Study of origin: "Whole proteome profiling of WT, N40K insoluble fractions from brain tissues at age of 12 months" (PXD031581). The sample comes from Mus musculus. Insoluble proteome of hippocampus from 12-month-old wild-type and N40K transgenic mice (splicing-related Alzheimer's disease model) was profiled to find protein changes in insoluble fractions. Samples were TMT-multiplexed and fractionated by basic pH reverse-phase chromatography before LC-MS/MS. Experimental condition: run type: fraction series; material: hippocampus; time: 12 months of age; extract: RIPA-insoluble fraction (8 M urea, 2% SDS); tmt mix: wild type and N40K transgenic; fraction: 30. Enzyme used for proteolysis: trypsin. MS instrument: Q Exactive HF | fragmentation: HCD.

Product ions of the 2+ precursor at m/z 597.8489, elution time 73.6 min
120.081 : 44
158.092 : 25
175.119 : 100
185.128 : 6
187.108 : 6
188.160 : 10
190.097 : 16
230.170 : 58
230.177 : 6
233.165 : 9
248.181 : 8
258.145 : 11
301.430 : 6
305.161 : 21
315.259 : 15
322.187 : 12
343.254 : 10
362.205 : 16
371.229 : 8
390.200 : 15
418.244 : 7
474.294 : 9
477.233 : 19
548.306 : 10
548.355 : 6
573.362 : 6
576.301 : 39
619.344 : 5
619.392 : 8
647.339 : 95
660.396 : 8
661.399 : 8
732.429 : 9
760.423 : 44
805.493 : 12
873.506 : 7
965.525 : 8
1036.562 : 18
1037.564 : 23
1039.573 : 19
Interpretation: (+229.16)-C(+57.02)SVALLFR (almost certain)
PTMs: a TMT 6/10/11-plex tag on the N-terminus and carbamidomethylation on C1
Chemical formula: C51[13C]4H92N13[15N]O13S
Calculated mass: 1193.6794 Da
Precursor mass error: +3.3 ppm
Intensity explained: 76%
Bonds covered: 7 of 7
Protein's organism: Mus musculus
Marked peaks: {"y1": 175.119, "y2": 322.187, "y4": 548.355, "y5": 619.392, "y7": 805.493, "b1": 390.200, "b2": 477.233, "b3": 576.301, "b4": 647.339, "b5": 760.423, "b6": 873.506, "y1-NH3": 158.092, "y2-NH3": 305.161, "y3-NH3": 418.244, "a1": 362.205, "a3": 548.306, "a4": 619.344, "a5": 732.429, "internal AL": 185.128, "internal SV": 187.108, "internal SVA": 258.145, "internal SVAL": 371.229, "imm F": 120.081, "intact tag": 230.170}